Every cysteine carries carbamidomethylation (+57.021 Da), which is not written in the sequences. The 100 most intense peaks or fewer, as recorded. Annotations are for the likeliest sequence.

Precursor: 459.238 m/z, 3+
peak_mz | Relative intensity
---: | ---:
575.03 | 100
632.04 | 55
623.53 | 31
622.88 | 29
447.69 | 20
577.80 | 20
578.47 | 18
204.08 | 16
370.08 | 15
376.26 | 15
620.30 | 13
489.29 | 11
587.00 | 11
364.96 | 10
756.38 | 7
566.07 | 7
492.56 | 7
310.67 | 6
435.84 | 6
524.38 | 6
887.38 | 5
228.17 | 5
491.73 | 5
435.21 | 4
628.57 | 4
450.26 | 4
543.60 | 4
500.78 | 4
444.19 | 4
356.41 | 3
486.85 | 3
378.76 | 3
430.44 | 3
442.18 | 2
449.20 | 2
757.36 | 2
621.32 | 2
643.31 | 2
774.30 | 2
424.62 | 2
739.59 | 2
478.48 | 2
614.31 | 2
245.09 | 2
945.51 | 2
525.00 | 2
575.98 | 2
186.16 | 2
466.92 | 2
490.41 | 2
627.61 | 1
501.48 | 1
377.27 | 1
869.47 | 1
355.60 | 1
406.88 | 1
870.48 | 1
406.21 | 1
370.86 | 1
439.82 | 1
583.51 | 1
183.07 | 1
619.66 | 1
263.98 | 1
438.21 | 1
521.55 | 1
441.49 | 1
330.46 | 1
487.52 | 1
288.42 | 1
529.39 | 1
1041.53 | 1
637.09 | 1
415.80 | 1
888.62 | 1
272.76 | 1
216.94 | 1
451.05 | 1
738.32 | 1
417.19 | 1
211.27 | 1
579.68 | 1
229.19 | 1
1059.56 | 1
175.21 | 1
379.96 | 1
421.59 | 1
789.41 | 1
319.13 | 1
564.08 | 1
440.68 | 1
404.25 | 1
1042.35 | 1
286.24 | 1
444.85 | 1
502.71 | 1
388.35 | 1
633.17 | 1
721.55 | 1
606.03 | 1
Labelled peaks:
204.08  y2
228.17  b2
310.67  y6^2
370.08  b7-H2O^2 or b7-NH3^2
376.26  y4
377.27  y4 13C
378.76  b7^2
435.21  b8-H2O^2
489.29  y5
490.41  y5 13C
491.73  b9-H2O^2
500.78  b9^2
524.38  y10^2
575.03  y11^2
577.80  b11-H2O^2
587.00  b11^2
620.30  y6
621.32  y6 13C
622.88  y12-H2O^2
632.04  y12^2
756.38  b7
757.36  b7 13C
887.38  b8
Match: INTDRGVMIGDGK
Posterior probability: 0.99
Formula: C56H98N18O20S | Calculated monoisotopic mass: 1374.6925 Da | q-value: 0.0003

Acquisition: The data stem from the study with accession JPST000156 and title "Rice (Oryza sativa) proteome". Taxonomy: Oryza sativa. Conditions of this sample: material: undifferentiated cultured cells; extract: tryptic digest. The peptides come from proteins digested with trypsin. Instrument: LTQ Orbitrap. The fragment scans are low resolution (about ±0.5 m/z).